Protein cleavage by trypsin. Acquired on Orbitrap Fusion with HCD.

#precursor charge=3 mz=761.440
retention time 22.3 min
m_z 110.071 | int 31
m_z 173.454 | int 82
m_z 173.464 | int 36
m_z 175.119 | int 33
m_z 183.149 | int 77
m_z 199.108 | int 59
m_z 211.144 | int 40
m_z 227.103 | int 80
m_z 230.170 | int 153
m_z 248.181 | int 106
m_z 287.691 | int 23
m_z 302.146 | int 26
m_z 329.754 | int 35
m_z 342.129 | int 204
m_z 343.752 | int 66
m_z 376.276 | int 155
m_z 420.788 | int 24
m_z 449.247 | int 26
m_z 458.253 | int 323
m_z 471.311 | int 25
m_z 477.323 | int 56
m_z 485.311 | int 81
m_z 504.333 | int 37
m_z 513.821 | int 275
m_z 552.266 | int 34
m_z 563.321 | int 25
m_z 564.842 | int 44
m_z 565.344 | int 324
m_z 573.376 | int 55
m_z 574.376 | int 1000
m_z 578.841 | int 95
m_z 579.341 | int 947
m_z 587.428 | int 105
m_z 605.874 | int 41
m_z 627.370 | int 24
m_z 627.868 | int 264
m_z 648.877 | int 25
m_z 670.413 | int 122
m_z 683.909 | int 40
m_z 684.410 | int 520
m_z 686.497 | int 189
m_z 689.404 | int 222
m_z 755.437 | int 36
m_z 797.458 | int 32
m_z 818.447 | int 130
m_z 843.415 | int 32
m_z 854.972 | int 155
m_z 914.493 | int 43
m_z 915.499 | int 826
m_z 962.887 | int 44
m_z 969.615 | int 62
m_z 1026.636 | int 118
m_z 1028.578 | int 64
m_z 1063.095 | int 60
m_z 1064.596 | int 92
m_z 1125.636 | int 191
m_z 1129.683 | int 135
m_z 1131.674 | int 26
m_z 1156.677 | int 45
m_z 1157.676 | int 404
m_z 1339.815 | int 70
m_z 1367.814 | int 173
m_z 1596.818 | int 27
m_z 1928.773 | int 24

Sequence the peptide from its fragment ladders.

The precursor is at m/z 761.440, its charge is 3+, and its neutral mass is 2281.298 Da.

y-ion ladder, read starting at the C-terminus, from H2O plus a proton (19.018):
y1 376.276: +357.258 = K(+229.16)
y2 477.323: +101.047 = T
y3 574.376: +97.053 = P
y4 689.404: +115.028 = D
y5 818.447: +129.043 = E
y6 915.499: +97.052 = P
y7 1028.578: +113.079 = L/I
y8 1125.636: +97.058 = P
y 1596.818: +471.182 = a stretch that the mass alone does not identify
Mass difference, last y ion to MH+: 685.49 = a gap consistent with K(+229.16) + V, after taking off the terminal +229.16

Series: b; read from: N-terminus; start: a proton (1.007):
b1 587.428: +586.421 = K(+229.16) with the terminal +229.16
b2 686.497: +99.069 = V
b 969.615: +283.118 = a gap consistent with P + W
b 1026.636: +57.021 = G
b 1157.676: +131.040 = M
b 1367.814: +210.138 = a gap consistent with L/I + P

Putting the steps together: [+229.1629]-K[+229.1629]V(283.118 Da)GMPLPEDPTK[+229.1629]. This is not a full sequence. L = Leu or Ile.

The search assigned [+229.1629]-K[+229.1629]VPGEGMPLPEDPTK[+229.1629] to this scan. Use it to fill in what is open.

283.118 Da is PGE, whose residues add up to 283.117.
Its calculated mass is 2281.296 Da, and the precursor gives 2281.298.

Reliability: secure
Interpreted peaks: [(183.149, "PL-CO internal"), (199.108, "PT internal"), (211.144, "PL internal"), (227.103, "PE internal"), (230.170, "whole tag"), (287.691, "y3^2+"), (342.129, "PED internal"), (343.752, "b2^2+"), (376.276, "y1"), (420.788, "b4^2+"), (449.247, "y6-H2O^2+"), (458.253, "y6^2+"), (477.323, "y2"), (485.311, "b5^2+"), (513.821, "b6^2+"), (552.266, "PLPED internal"), (563.321, "y8^2+"), (574.376, "y3"), (579.341, "b7^2+"), (587.428, "b1"), (627.868, "b8^2+"), (684.410, "b9^2+"), (686.497, "b2"), (689.404, "y4"), (755.437, "precursor-H2O^3+"), (797.458, "b11^2+"), (818.447, "y5"), (854.972, "b12^2+"), (915.499, "y6"), (969.615, "b5"), (1026.636, "b6"), (1028.578, "y7"), (1125.636, "y8"), (1129.683, "a7"), (1157.676, "b7"), (1339.815, "a9"), (1367.814, "b9"), (1596.818, "y13")]